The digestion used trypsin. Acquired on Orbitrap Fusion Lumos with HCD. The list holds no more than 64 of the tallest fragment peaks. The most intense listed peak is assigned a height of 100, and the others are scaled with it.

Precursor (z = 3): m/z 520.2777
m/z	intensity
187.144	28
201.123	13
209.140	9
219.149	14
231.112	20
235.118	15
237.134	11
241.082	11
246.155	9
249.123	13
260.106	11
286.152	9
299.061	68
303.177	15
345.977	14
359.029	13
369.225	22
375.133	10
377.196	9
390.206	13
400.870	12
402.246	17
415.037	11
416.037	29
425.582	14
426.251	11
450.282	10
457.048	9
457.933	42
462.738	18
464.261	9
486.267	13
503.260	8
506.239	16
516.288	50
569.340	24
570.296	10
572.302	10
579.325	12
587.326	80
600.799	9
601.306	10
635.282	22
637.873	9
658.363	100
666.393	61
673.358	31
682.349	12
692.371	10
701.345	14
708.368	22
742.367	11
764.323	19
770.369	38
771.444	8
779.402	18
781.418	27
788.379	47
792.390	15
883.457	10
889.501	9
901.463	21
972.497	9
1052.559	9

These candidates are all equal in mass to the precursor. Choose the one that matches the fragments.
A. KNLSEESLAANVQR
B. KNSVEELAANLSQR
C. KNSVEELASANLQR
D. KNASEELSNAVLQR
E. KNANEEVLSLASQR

A. b and y ions matched: 11 for A, 2 for B, 1 for C, 1 for D and 2 for E.

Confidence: confident
Peak identities: y2-17 286.152, y2 303.177, y3 402.246, y4 516.288, y5-17 570.296, b5 572.302, y5 587.326, y6 658.363, b6 701.345, b7-18 770.369, y7 771.444, b7 788.379, b8-18 883.457, b8 901.463, b9 972.497
Probably co-isolated: EFEEEMAR [z=2] - y2 246.155, y3 377.196, y4 506.239, y5 635.282, y6 764.323